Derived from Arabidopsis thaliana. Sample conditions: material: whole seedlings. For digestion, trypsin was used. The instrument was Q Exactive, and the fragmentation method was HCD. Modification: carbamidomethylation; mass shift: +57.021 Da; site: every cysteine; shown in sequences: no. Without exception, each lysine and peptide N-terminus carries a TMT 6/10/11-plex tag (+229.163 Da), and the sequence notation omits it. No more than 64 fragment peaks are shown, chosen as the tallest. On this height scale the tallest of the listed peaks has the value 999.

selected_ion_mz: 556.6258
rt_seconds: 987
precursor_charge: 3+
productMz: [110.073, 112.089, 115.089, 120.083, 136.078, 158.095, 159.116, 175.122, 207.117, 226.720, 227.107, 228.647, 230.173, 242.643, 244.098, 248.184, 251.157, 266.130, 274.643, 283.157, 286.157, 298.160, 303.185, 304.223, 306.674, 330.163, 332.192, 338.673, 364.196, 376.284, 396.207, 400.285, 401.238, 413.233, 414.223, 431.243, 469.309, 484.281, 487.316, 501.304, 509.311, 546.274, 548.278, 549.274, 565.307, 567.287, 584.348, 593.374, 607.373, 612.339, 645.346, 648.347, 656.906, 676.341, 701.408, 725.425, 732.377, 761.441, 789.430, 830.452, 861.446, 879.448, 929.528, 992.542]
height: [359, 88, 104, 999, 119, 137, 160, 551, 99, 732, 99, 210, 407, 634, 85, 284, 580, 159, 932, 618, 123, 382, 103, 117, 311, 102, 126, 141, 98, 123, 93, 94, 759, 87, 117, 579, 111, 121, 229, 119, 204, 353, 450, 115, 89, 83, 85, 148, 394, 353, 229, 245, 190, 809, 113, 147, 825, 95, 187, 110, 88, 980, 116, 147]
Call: GNM(ox)QLFSVDQQR [high]
Mods: oxidation on M3 | Formula: C67[13C]4H115N20[15N]O23S | Cleavages seen: 10 of 11
Ion assignments:
112.089 → Imm-R-NH3
120.083 → Imm-F
158.095 → y1-NH3
175.122 → y1
230.173 → cleaved tag
244.098 → internal DQ
286.157 → y2-NH3
303.185 → y2
401.238 → b2
413.233 → y3-H2O
414.223 → y3-NH3
431.243 → y3
484.281 → b3-CH4SO
546.274 → y4
548.278 → b3
549.274 → b3 13C
612.339 → b4-CH4SO
645.346 → y5
648.347 → a4
676.341 → b4
725.425 → b5-CH4SO
732.377 → y6
761.441 → a5
789.430 → b5
861.446 → y7-H2O
879.448 → y7
992.542 → y8